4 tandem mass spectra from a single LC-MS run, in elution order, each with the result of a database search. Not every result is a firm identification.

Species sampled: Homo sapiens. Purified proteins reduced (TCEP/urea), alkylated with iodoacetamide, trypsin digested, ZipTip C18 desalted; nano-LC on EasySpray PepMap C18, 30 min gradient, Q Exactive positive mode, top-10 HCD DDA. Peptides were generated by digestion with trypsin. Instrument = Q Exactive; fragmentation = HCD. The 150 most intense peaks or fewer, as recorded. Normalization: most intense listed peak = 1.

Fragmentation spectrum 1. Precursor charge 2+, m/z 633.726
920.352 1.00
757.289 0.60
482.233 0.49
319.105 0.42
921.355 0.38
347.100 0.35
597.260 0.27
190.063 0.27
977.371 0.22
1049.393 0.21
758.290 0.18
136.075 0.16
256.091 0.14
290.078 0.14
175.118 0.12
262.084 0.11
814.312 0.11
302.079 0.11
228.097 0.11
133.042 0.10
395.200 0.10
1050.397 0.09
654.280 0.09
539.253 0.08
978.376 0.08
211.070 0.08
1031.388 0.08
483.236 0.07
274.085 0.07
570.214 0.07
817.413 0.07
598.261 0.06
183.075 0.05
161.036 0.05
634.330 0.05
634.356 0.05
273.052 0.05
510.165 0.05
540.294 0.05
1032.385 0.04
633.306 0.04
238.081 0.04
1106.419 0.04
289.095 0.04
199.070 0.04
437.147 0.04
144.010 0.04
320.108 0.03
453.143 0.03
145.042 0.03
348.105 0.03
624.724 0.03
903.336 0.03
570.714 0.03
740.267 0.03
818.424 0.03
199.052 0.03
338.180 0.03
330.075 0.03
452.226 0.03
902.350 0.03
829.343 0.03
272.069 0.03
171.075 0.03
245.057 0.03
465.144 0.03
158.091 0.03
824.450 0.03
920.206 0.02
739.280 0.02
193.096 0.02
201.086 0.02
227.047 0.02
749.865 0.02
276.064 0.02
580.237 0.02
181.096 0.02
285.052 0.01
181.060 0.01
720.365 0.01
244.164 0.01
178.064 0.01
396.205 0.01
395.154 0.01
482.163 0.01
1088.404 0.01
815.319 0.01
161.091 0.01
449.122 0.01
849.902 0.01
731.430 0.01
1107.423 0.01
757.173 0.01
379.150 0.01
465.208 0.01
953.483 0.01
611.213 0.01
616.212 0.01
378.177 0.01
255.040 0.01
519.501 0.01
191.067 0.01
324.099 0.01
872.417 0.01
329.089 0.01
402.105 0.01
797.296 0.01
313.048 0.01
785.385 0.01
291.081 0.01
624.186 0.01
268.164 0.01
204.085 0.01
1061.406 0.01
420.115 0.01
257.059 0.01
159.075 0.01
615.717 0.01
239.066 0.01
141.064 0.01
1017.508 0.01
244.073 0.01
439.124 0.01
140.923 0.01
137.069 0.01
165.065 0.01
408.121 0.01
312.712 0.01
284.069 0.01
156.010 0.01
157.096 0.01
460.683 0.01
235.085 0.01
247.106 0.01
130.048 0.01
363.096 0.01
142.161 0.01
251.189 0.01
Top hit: C(+57.02)E(+57.02)YC(+57.02)DSGYR
Estimated confidence: uncertain, 45%
Alternatives: (+57.02)-C(+57.02)EYC(+57.02)DSGYR (outside chance, 25%)
The peaks do not settle the modification site.
Peak labels, assuming the first: 175.118 [y1], 338.180 [y2], 395.200 [y3], 482.233 [y4], 597.260 [y5], 757.289 [y6], 379.150 [y6^2], 920.352 [y7], 460.683 [y7^2], 1106.419 [y8], 347.100 [b2], 510.165 [b3], 158.091 [y1-17], 378.177 [y3-17], 465.208 [y4-17], 580.237 [y5-17], 739.280 [y6-18], 740.267 [y6-17], 902.350 [y7-18], 1088.404 [y8-18], 329.089 [b2-18], 133.042 [a1], 319.105 [a2], 482.163 [a3], 624.724 [prec-18^2], 276.064 [int. C(+57.02)D], 324.099 [int. YC(+57.02)], 363.096 [int. C(+57.02)DS], 420.115 [int. C(+57.02)DSG], 439.124 [int. YC(+57.02)D], 136.075 [immonium Y], 320.108 [a2 M+1], 348.105 [b2 M+1], 396.205 [y3 M+1], 483.236 [y4 M+1], 598.261 [y5 M+1], 758.290 [y6 M+1], 921.355 [y7 M+1], 1107.423 [y8 M+1]

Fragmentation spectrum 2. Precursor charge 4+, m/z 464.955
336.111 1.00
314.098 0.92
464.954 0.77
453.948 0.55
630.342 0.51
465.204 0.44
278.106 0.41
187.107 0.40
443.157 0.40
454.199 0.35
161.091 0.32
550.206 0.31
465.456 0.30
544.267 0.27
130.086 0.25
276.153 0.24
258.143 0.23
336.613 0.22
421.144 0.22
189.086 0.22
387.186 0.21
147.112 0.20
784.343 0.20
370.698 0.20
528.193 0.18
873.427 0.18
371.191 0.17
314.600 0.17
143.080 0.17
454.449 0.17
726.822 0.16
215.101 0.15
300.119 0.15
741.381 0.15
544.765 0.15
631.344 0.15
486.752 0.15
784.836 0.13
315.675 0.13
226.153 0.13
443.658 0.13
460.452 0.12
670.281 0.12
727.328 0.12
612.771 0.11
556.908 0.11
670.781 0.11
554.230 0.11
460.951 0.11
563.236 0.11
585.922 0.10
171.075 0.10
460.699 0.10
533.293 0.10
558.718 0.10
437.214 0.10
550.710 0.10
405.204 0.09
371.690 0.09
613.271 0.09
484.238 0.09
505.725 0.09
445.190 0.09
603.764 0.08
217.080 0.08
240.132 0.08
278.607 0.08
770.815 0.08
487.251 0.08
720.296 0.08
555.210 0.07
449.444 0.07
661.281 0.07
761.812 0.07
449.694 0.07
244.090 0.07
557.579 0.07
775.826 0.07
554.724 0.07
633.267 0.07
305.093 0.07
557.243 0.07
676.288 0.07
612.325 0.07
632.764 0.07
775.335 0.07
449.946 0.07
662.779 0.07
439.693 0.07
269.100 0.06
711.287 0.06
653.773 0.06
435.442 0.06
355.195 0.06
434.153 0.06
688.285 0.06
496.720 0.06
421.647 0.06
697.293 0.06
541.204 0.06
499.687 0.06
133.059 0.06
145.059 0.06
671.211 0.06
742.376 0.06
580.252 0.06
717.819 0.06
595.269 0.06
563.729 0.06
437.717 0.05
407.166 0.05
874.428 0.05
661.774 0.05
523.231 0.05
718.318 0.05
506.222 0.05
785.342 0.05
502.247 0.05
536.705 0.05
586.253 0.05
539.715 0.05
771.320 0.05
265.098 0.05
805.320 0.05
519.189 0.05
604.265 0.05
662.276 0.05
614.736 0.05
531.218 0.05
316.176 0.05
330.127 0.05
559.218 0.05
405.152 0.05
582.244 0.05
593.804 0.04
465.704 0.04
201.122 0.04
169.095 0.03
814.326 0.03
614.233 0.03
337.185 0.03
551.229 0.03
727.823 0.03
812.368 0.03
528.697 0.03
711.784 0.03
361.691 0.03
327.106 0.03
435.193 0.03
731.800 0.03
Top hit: TSTDLDVDVDQPKEEK with a calcium ion in place of two protons (+37.947 Da) (unlocalised)
Estimated confidence: probable, 90%
Peak labels: 147.112 [y1], 276.153 [y2], 405.204 [y3], 533.293 [y4], 630.342 [y5], 315.675 [y5^2], 873.427 [y7], 437.214 [y7^2], 486.752 [y8^2], 544.267 [y9^2], 593.804 [y10^2], 670.281 [y11^2], 784.343 [y13^2], 523.231 [y13^3], 556.908 [y14^3], 585.922 [y15^3], 439.693 [y15^4], 189.086 [b2], 405.152 [b4], 671.211 [b6], 726.822 [b13^2], 130.086 [y1-17], 258.143 [y2-18], 387.186 [y3-18], 612.325 [y5-18], 741.381 [y6-17], 370.698 [y6-18^2], 371.191 [y6-17^2], 661.281 [y11-18^2], 661.774 [y11-17^2], 775.335 [y13-18^2], 775.826 [y13-17^2], 171.075 [b2-18], 717.819 [b13-18^2], 161.091 [a2], 460.452 [prec-18^4], 460.699 [prec-17^4], 464.954 [prec^4], 330.127 [int. DVD], 337.185 [int. PKE-18], 355.195 [int. PKE], 484.238 [int. PKEE], 316.176 [y5^2 M+1], 371.690 [y6-17^2 M+1], 437.717 [y7^2 M+1], 460.951 [prec-17^4 M+1], 465.204 [prec^4 M+1], 465.456 [prec^4 M+2], 465.704 [prec^4 M+3], 487.251 [y8^2 M+1], 544.765 [y9^2 M+1], 557.243 [y14^3 M+1], 557.579 [y14^3 M+2], 586.253 [y15^3 M+1], 631.344 [y5 M+1], 662.276 [y11-17^2 M+1], 662.779 [y11-17^2 M+2], 670.781 [y11^2 M+1], 718.318 [b13-18^2 M+1], 727.328 [b13^2 M+1], 727.823 [b13^2 M+2], 874.428 [y7 M+1]

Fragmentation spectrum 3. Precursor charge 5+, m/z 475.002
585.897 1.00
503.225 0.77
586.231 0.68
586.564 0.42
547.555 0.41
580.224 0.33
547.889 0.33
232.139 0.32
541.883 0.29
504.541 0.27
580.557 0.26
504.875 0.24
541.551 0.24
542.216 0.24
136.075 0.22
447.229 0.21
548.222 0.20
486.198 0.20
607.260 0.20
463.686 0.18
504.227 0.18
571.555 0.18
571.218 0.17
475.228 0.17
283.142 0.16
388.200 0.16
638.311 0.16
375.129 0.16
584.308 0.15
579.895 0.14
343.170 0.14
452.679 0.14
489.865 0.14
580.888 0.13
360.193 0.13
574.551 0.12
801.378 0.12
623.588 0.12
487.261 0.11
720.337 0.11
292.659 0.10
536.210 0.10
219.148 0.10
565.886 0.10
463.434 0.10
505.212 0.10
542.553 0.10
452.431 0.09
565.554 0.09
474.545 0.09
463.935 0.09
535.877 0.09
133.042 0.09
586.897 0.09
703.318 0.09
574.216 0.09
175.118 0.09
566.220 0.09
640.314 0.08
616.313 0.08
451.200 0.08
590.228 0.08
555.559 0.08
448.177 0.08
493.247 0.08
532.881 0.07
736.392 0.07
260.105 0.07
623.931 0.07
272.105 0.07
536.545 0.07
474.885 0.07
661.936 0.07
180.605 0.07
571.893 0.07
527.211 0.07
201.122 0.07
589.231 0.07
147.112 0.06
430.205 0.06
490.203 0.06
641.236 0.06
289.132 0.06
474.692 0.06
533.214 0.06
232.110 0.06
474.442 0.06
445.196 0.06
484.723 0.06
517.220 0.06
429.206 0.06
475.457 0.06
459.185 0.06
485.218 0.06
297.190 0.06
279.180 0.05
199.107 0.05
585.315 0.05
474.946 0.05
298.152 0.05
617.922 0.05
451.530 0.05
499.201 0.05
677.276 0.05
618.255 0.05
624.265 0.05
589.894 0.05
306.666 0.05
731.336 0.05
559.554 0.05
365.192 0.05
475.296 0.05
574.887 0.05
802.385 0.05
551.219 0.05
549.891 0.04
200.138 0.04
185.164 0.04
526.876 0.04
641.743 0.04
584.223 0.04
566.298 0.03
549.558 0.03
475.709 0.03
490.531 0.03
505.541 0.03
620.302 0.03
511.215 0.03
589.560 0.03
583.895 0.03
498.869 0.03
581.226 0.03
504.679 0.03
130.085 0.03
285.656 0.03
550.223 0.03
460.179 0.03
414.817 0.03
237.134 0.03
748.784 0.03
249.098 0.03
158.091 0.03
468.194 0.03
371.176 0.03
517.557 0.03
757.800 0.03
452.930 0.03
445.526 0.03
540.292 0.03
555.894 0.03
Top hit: no reliable match

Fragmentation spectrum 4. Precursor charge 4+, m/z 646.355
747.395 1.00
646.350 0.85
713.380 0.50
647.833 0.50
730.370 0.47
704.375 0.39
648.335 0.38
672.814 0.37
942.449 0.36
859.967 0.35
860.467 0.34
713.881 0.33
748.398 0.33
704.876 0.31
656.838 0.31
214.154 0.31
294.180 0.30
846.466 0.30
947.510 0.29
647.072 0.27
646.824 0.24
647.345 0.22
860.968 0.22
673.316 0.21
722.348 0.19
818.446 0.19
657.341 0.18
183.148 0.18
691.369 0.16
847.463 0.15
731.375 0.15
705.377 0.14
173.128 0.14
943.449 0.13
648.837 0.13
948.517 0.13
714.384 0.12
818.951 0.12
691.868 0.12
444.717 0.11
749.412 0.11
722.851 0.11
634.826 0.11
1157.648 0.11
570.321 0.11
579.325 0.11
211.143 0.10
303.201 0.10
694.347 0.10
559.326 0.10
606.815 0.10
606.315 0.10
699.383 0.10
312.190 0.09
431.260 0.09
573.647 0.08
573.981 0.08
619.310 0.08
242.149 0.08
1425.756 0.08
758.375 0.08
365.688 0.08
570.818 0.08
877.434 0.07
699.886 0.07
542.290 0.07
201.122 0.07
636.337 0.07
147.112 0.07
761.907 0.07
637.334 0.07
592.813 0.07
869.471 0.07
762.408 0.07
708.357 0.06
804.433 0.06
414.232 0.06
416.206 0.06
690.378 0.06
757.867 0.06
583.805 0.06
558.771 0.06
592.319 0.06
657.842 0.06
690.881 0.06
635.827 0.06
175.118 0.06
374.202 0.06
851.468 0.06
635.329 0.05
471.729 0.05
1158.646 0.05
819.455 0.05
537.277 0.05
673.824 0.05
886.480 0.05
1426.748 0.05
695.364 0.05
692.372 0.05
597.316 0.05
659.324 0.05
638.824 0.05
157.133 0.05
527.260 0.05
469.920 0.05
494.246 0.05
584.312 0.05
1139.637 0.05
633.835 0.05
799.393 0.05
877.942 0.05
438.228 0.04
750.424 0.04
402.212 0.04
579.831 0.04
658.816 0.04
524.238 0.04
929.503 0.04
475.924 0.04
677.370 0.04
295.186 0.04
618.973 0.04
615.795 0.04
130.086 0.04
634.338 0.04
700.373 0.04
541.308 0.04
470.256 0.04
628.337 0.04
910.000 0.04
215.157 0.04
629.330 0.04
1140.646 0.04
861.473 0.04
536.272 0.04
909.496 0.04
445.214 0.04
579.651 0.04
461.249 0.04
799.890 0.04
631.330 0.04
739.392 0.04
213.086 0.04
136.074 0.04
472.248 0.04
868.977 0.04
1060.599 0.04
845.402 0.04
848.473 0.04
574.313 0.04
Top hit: ALGTH(+57.02)VIHSTHTLPLTVTSQQGVK
Estimated confidence: outside chance, 35%
Alternatives: (+57.02)-ALGTHVIHSTHTLPLTVTSQQGVK (outside chance, 30%)
The peaks do not settle the modification site.
Peak labels, assuming the first: 147.112 [y1], 303.201 [y3], 431.260 [y4], 747.395 [y7], 374.202 [y7^2], 846.466 [y8], 947.510 [y9], 1060.599 [y10], 1157.648 [y11], 579.325 [y11^2], 242.149 [b3], 537.277 [b5], 636.337 [b6], 886.480 [b8], 606.315 [b11^2], 656.838 [b12^2], 438.228 [b12^3], 1425.756 [b13], 713.380 [b13^2], 475.924 [b13^3], 761.907 [b14^2], 818.446 [b15^2], 868.977 [b16^2], 579.651 [b16^3], 130.086 [y1-17], 414.232 [y4-17], 542.290 [y5-17], 628.337 [y6-18], 629.330 [y6-17], 730.370 [y7-17], 365.688 [y7-17^2], 929.503 [y9-18], 1139.637 [y11-18], 570.321 [y11-18^2], 597.316 [b11-18^2], 704.375 [b13-18^2], 859.967 [b16-18^2], 909.496 [b17-18^2], 157.133 [a2], 214.154 [a3], 646.350 [prec^4], 861.473 [prec^3], 173.128 [int. TV-28], 183.148 [int. LP-28], 201.122 [int. TV], 211.143 [int. LP], 294.180 [int. TLP-18], 312.190 [int. TLP], 215.157 [a3 M+1], 295.186 [int. TLP-18 M+1], 570.818 [y11-18^2 M+1], 579.831 [y11^2 M+1], 606.815 [b11^2 M+1], 657.341 [b12^2 M+1], 657.842 [b12^2 M+2], 704.876 [b13-18^2 M+1], 705.377 [b13-18^2 M+2], 713.881 [b13^2 M+1], 714.384 [b13^2 M+2], 731.375 [y7-17 M+1], 748.398 [y7 M+1], 762.408 [b14^2 M+1], 818.951 [b15^2 M+1], 819.455 [b15^2 M+2], 847.463 [y8 M+1], 848.473 [y8 M+2], 860.467 [b16-18^2 M+1], 860.968 [b16-18^2 M+2], 869.471 [b16^2 M+1], 910.000 [b17-18^2 M+1], 948.517 [y9 M+1], 1140.646 [y11-18 M+1], 1158.646 [y11 M+1], 1426.748 [b13 M+1]